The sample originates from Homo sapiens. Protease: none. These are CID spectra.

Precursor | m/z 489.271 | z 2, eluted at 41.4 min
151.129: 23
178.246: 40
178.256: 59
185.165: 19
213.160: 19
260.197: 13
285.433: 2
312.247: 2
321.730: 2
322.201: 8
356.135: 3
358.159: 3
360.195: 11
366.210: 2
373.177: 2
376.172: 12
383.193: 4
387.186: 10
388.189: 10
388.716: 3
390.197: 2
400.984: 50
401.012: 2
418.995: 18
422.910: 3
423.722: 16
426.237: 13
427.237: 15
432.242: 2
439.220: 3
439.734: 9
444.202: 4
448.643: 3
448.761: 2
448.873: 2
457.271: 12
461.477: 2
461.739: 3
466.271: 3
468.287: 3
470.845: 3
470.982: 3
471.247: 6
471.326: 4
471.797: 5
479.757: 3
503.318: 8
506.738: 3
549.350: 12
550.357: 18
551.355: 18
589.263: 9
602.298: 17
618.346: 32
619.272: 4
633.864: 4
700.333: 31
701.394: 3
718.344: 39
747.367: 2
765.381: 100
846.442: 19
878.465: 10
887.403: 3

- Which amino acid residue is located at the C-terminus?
  It is leucine or isoleucine (L/I).

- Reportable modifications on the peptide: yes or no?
  Yes, list oxidation on M3.

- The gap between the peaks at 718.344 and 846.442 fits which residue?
  The separation is 128.098, consistent with lysine (K) at residue mass 128.095.

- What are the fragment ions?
  185.165 [a2]; 213.160 [b2]; 260.197 [y2]; 360.195 [b3]; 383.193 [y7 2+]; 423.722 [b8 2+]; 439.734 [y8 2+]; 457.271 [parent-CH4SO 2+]; 503.318 [y5]; 618.346 [y6]; 619.272 [b6]; 700.333 [b7-H2O]; 718.344 [b7]; 747.367 [y7-H2O]; 765.381 [y7]; 846.442 [b8]; 878.465 [y8]

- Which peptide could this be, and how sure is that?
  VLM[Oxidation]DGSVKL (99%)

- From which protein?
  Mitogen-activated protein kinase kinase kinase kinase 1 (MAP4K1, Q92918), residues 723 to 731.